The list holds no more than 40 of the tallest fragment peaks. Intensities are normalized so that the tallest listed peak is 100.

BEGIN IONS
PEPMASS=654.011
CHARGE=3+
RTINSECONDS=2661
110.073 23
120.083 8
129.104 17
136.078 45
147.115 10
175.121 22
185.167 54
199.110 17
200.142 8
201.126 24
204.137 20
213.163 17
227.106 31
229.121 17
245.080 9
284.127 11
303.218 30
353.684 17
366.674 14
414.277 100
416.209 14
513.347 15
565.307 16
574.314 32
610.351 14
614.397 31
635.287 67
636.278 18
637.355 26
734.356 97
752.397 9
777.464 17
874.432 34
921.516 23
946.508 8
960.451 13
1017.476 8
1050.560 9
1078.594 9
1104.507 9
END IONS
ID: IVDETDIDILDDKGDKR 90%
PTMs: none
Elemental formula: C82H138N22O33
Theoretical neutral mass: 1958.9797 Da
Intensity explained: 18%
Neutral mass: 1959.011 Da
Residues whose order the peaks leave open: I1-V2, D3-E4, T5-I9, L10-D15
Ion assignments: {"y1": 175.12, "a2": 185.17, "b2": 213.16, "y2": 303.22, "y13^2+": 752.40, "y15^2+": 874.43, "y8": 946.51}

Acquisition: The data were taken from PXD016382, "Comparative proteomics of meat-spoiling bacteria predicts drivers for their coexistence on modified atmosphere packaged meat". Sample details: material: bacterial cells; medium: meat simulation medium; time: exponential growth phase. Peptides were produced with trypsin as the protease. The instrument was Q Exactive HF-X, and the fragmentation method was HCD.